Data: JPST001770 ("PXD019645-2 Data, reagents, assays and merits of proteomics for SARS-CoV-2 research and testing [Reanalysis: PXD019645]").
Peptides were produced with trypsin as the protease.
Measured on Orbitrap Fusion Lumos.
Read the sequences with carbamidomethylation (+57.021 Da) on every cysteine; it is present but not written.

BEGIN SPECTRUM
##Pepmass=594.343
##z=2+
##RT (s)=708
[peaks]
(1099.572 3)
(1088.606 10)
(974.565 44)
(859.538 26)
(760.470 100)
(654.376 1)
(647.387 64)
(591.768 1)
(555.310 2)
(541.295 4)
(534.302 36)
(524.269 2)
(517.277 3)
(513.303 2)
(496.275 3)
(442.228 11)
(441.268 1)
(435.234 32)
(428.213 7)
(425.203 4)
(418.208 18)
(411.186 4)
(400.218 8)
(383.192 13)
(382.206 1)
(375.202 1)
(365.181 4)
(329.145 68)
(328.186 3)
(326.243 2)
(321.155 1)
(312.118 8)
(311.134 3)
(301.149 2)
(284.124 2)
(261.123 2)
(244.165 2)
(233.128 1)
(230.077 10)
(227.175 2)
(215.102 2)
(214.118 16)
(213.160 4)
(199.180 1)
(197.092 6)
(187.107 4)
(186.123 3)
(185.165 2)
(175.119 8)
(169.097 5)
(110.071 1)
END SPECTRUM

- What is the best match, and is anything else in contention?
  VNDVLIVPYR, 99%

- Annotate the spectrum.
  {"175.119": "y1 +R", "435.234": "y3 +PY", "534.302": "y4 +V", "647.387": "y5 +I", "760.470": "y6 +L", "859.538": "y7 +V", "974.565": "y8 +D", "1088.606": "y9 +N", "214.118": "b2 +VN", "329.145": "b3 +D", "428.213": "b4 +V", "541.295": "b5 +L", "654.376": "b6 +I", "321.155": "y2-NH3", "418.208": "y3-NH3", "517.277": "y4-NH3", "197.092": "b2-NH3", "311.134": "b3-H2O", "312.118": "b3-NH3", "411.186": "b4-NH3", "524.269": "b5-NH3", "186.123": "a2", "301.149": "a3", "400.218": "a4", "513.303": "a5", "185.165": "int VL-CO", "187.107": "int DV-CO", "199.180": "int LI-CO", "213.160": "int VL", "215.102": "int DV", "227.175": "int LI", "230.077": "int ND", "233.128": "int PY-CO", "261.123": "int PY", "326.243": "int VLI", "328.186": "int DVL", "441.268": "int DVLI", "442.228": "int NDVL"}

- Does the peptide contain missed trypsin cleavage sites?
  No missed cleavages.

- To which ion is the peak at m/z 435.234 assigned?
  That's y3 at m/z 435.234, in other words the last 3 residues (PYR), charge 1+.